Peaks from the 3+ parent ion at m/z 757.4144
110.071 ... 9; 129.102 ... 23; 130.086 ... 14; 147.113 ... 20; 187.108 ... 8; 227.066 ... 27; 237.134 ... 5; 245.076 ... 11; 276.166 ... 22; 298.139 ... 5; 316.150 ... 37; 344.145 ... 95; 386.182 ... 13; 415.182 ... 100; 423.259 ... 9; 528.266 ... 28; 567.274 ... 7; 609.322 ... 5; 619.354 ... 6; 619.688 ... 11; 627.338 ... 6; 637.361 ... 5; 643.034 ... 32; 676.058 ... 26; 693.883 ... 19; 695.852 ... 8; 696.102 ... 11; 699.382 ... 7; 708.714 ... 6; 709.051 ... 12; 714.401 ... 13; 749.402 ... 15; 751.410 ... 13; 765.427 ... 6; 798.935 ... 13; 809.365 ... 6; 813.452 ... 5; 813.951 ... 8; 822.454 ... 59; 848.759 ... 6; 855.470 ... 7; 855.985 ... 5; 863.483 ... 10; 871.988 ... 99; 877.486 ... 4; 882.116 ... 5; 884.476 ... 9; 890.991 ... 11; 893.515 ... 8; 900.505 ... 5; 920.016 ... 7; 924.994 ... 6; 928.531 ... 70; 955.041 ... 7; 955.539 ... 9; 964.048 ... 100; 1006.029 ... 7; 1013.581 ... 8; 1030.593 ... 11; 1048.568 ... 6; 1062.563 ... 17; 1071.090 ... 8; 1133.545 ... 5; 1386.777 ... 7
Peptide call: [Acetyl]-SDVAIVKEGWLHKRGEYIK
Confidence: high
Formula: C104H164N28O29
Calculated mass: 2269.2219 Da
Explained intensity: 82%
Source protein: RAC-alpha serine/threonine-protein kinase (AKT1, P31749)
Protein positions: 2-20
Species: Homo sapiens
Precursor neutral mass: 2269.221 Da
Order not fixed by the main ion series: K7-E8, G9-H12, G15-E16
Peak labels:
b4	415.182
y16^2	964.048
y14^2	871.988
b3	344.145
y15^2	928.531
y13^2	822.454
a3	316.150
y16^3	643.034
b5	528.266
b2-H2O	227.066
y17^3	676.058
y1-H2O	129.102
y1	147.113
y11^2	693.883
b18^2	1062.563
y12-H2O^2	749.402
y1-NH3	130.086
y18^3	714.401
precursor-H2O^3	751.410
b2	245.076
y14-NH3^2	863.483
b8	884.476
H immonium	110.071
y3	423.259
y16-NH3^2	955.539
y18^2	1071.090
y17^2	1013.581
y7	893.515
y13-NH3^2	813.951
y15-NH3^2	920.016
b17^2	1006.029
y16-H2O^2	955.041
y11	1386.777
y6	765.427
b6	627.338
y5	609.322
y13-H2O^2	813.452

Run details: The sample under study is from Homo sapiens. enzyme=trypsin. These are HCD spectra.